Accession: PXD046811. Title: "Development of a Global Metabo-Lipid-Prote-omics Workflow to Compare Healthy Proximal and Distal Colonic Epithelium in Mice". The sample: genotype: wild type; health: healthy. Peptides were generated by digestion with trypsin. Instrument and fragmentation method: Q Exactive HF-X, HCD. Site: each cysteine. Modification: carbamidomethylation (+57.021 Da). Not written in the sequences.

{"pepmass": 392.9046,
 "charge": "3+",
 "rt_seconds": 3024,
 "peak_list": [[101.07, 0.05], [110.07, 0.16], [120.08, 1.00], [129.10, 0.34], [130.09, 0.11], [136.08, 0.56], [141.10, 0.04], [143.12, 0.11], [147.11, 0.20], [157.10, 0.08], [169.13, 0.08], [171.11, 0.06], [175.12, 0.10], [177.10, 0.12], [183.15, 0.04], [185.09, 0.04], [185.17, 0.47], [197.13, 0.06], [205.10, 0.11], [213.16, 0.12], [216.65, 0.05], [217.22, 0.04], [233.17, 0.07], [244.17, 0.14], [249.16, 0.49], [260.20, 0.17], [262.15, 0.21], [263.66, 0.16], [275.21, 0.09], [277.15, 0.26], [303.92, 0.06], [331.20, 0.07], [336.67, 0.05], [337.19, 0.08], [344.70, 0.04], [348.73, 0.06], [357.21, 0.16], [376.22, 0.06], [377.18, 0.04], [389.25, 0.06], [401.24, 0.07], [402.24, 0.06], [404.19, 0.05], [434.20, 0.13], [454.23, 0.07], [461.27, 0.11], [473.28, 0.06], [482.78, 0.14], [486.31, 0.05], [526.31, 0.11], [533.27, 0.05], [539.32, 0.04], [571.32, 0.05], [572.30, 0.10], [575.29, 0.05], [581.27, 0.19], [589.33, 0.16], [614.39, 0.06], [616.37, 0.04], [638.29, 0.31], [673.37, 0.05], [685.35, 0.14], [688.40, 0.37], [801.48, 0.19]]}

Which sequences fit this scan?
#1 VLYLVQGEKK (prob. 99%)

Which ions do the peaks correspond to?
Imm-Q at 101.07, y1-H2O at 129.10, y1-NH3 at 130.09, Imm-Y at 136.08, y1 at 147.11, a2 at 185.17, b2 at 213.16, y2 at 275.21, y6²⁺ at 344.70, b3 at 376.22, y7²⁺ at 401.24, y4 at 461.27, y8²⁺ at 482.78, y9²⁺ at 539.32, y5-H2O at 571.32, y5-NH3 at 572.30, y5 at 589.33, y6 at 688.40, y7 at 801.48

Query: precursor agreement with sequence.
That is an error of +0.5 ppm, since the calculated m/z is 392.9044.

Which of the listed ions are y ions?
y1, y2, y4, y5, y6, y7, y8 and y9.

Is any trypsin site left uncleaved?
The chain stayed uncut after K9, which makes 1.